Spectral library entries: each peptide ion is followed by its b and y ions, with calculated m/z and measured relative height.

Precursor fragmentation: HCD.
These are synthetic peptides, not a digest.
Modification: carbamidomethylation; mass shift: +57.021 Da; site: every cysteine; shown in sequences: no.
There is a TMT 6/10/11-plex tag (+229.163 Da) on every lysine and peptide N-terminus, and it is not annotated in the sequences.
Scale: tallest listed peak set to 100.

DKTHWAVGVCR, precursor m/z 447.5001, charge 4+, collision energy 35
add_peak(175.119, 12) y1
add_peak(314.192, 3) b4+++
add_peak(335.150, 4) y2
add_peak(345.197, 57) b1
add_peak(351.731, 3) b2++
add_peak(376.219, 12) b5+++
add_peak(399.898, 11) b6+++
add_peak(402.255, 18) b3++
add_peak(434.218, 3) y3
add_peak(470.784, 100) b4++
add_peak(491.239, 35) y4
add_peak(563.824, 5) b5++
add_peak(590.308, 30) y5
add_peak(599.343, 5) b6++
add_peak(661.345, 23) y6
add_peak(803.503, 1) b3
add_peak(847.424, 2) y7

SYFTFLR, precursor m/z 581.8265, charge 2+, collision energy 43
add_peak(175.119, 100) y1
add_peak(288.203, 9) y2
add_peak(317.202, 28) b1
add_peak(435.271, 10) y3
add_peak(480.266, 49) b2
add_peak(536.319, 7) y4
add_peak(627.334, 52) b3
add_peak(683.388, 9) y5
add_peak(728.382, 61) b4
add_peak(846.451, 8) y6
add_peak(875.450, 15) b5
add_peak(988.534, 6) b6

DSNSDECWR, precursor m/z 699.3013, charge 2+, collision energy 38
add_peak(175.119, 100) y1
add_peak(345.197, 72) b1
add_peak(361.198, 21) y2
add_peak(432.229, 17) b2
add_peak(521.229, 40) y3
add_peak(546.272, 18) b3
add_peak(633.304, 13) b4
add_peak(650.271, 97) y4
add_peak(748.331, 91) b5
add_peak(765.298, 5) y5
add_peak(852.331, 7) y6
add_peak(877.374, 38) b6
add_peak(966.373, 5) y7
add_peak(1037.404, 23) b7
add_peak(1053.405, 37) y8
add_peak(1223.484, 6) b8

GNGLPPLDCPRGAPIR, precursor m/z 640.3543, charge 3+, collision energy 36
add_peak(175.119, 69) y1
add_peak(287.192, 7) b1
add_peak(288.203, 3) y2
add_peak(335.211, 2) y6++
add_peak(383.738, 8) y7++
add_peak(385.256, 5) y3
add_peak(401.235, 6) b2
add_peak(458.256, 43) b3
add_peak(463.753, 100) y8++
add_peak(513.314, 13) y5
add_peak(521.267, 3) y9++
add_peak(571.340, 92) b4
add_peak(626.335, 8) y11++
add_peak(668.393, 8) b5
add_peak(674.861, 44) y12++
add_peak(703.874, 2) b11++
add_peak(731.403, 4) y13++
add_peak(732.385, 4) b12++
add_peak(759.914, 8) y14++
add_peak(765.446, 5) b6
add_peak(766.468, 5) y7
add_peak(767.904, 8) b13++
add_peak(816.430, 8) b14++
add_peak(816.936, 8) y15++
add_peak(872.972, 23) b15++
add_peak(878.530, 3) b7
add_peak(926.499, 10) y8
add_peak(993.557, 26) b8
add_peak(1153.587, 3) b9
add_peak(1251.663, 3) y11
add_peak(1348.715, 5) y12

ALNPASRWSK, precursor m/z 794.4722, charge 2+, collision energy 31
add_peak(301.207, 49) b1
add_peak(376.276, 70) y1
add_peak(414.291, 58) b2
add_peak(463.308, 23) y2
add_peak(528.334, 100) b3
add_peak(530.809, 19) y7++
add_peak(606.838, 28) b9++
add_peak(644.372, 26) y9++
add_peak(649.387, 19) y3
add_peak(939.557, 28) b7
add_peak(1060.610, 88) y7
add_peak(1174.653, 81) y8
add_peak(1212.669, 25) b9
add_peak(1287.737, 72) y9

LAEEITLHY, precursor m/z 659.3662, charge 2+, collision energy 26
add_peak(319.140, 77) y2
add_peak(343.254, 4) b1
add_peak(414.291, 2) b2
add_peak(432.224, 9) y3
add_peak(533.272, 6) y4
add_peak(543.334, 4) b3
add_peak(568.829, 100) b8++
add_peak(646.356, 5) y5
add_peak(672.377, 20) b4
add_peak(775.398, 2) y6
add_peak(785.461, 22) b5
add_peak(886.508, 60) b6
add_peak(975.478, 3) y8
add_peak(999.592, 100) b7

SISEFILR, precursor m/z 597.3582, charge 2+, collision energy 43
add_peak(175.119, 76) y1
add_peak(288.203, 8) y2
add_peak(401.287, 5) y3
add_peak(548.355, 4) y4
add_peak(646.361, 100) b4
add_peak(793.429, 81) b5
add_peak(906.513, 17) b6

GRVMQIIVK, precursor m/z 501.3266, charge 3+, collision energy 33
add_peak(222.150, 10) b2++
add_peak(238.176, 4) y2++
add_peak(337.204, 9) b4++
add_peak(376.276, 86) y1
add_peak(401.234, 31) b5++
add_peak(457.776, 28) b6++
add_peak(475.344, 100) y2
add_peak(514.318, 46) b7++
add_peak(563.852, 18) b8++
add_peak(588.428, 65) y3
add_peak(701.512, 19) y4
add_peak(801.460, 7) b5
add_peak(829.571, 7) y5
add_peak(914.544, 7) b6
add_peak(960.611, 4) y6

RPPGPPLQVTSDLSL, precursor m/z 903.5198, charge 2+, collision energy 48
add_peak(132.102, 15) y1
add_peak(219.134, 20) y2
add_peak(386.271, 50) b1
add_peak(472.798, 32) b7++
add_peak(483.324, 2) b2
add_peak(536.827, 100) b8++
add_peak(580.377, 2) b3
add_peak(586.361, 16) b9++
add_peak(636.885, 7) b10++
add_peak(637.398, 17) b4
add_peak(680.401, 3) b11++
add_peak(734.451, 3) b5
add_peak(737.914, 15) b12++
add_peak(944.588, 14) b7
add_peak(1072.646, 13) b8
add_peak(1474.822, 6) b12